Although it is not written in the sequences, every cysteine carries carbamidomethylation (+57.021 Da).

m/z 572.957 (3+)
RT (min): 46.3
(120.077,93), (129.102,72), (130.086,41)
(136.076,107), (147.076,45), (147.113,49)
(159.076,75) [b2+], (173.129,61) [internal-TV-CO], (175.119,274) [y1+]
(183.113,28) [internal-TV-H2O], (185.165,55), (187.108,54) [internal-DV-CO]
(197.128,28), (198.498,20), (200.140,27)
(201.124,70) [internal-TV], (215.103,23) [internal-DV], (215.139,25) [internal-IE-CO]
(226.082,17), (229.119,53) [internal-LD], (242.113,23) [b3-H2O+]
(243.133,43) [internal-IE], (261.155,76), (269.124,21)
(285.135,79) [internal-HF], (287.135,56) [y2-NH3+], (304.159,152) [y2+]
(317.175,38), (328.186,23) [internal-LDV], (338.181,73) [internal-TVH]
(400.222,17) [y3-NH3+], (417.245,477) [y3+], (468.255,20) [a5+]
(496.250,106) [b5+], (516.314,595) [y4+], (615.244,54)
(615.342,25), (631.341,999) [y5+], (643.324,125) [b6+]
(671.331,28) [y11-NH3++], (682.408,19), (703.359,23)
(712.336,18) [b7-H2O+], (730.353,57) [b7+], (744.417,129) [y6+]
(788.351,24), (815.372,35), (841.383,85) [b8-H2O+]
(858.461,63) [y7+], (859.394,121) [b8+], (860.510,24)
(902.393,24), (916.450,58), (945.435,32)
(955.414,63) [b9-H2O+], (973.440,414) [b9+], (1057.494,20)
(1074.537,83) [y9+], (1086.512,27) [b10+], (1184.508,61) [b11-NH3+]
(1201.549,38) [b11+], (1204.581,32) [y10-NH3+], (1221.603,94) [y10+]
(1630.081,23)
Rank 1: ASTVHFSENLDVIER (confidence 99%)
Mods: none; Molecular formula: C74H117N21O26; Theoretical neutral mass: 1715.8479 Da; Share of listed intensity explained: 82%; Cleavages seen: 11 of 14; Protein match: Uncharacterized protein (SMACR_01926, A0A8S8ZCG9); Organism: Sordaria macrospora; Measured neutral mass: 1715.849 Da; Stretches of unproven order: A1-S2, T3-H5

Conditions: Sample source (organism): Sordaria macrospora. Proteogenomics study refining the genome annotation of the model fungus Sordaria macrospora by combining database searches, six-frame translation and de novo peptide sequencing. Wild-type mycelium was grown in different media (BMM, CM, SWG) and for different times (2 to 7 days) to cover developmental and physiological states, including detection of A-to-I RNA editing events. The sample: strain: R19027 (wild type); genotype: wild type; genome: PRJNA391581; material: mycelium; time: 7 days; medium: BMM liquid medium; method: trypsin digestion, pH 8. Digestion: trypsin.